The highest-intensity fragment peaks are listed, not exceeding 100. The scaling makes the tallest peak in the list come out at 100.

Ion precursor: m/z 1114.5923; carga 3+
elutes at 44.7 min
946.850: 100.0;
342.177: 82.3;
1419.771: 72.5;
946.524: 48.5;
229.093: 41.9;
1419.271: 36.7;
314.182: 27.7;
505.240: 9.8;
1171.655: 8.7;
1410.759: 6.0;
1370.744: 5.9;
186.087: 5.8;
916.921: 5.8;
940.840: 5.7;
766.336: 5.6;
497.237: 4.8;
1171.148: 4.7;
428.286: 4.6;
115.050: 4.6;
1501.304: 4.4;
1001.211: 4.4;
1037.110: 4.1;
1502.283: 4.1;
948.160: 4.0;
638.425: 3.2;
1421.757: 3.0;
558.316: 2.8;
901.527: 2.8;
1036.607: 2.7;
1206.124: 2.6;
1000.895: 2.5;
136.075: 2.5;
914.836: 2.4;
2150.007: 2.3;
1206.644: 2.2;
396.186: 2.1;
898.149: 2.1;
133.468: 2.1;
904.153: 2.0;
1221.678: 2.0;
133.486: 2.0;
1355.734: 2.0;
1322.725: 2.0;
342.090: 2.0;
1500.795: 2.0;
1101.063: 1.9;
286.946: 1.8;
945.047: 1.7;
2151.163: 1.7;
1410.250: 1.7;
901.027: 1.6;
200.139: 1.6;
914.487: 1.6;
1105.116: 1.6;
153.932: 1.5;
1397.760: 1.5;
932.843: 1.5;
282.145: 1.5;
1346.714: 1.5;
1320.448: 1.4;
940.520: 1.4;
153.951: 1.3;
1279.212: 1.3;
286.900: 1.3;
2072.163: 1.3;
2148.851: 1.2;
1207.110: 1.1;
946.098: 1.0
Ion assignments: 428.286 = y4, 638.425 = y6 +PL, 901.027 = y18++, 1036.607 = y21++ +ALS, 1171.148 = y24++ +PGD, 1221.678 = y25++ +T, 1370.744 = y28++ +PSN, 1419.271 = y29++ +P, 1500.795 = y30++ +Y, 115.050 = b1 +(carb)-A, 229.093 = b2 +N, 342.177 = b3 +L, 505.240 = b4 +Y, 1410.250 = y29-H2O++, 1410.759 = y29-NH3++, 314.182 = a3, 186.087 = internal-GQ, 282.145 = internal-PPS, 396.186 = internal-PPSN, 497.237 = internal-PPSNT, 136.075 = Imm-Y, 901.527 = y18++ 13C, 1037.110 = y21++ 13C, 1171.655 = y24++ 13C, 1419.771 = y29++ 13C, 1501.304 = y30++ 13C
Candidate peptides: {"(carb)-ANLYPPSNTPGDALSPGGGLRPNGQTKPLPALK": 0.90}
Molecular formula: C147H237N43O46
Calculated mass: 3340.7528 Da
Mass error: +0.7 ppm
Explained intensity: 59%
Backbone bonds with an ion: 11 of 32
Taxon: Homo sapiens
Order not shown by the fragments: P6-N8, P10-D12, A13-S15, P16-K27, P28-L29, P30-K33

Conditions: The sample was taken from Homo sapiens. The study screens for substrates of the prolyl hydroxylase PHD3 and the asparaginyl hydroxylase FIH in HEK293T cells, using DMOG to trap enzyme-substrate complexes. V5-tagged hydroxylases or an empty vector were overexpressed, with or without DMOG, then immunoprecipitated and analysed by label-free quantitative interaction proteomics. Conditions of this sample: strain: HEK293T; medium: DMEM with 10% fetal calf serum and 2 mM glutamine; method: Q Exactive, HCD, label-free. Cleaved with trypsin. The method of fragmentation was HCD.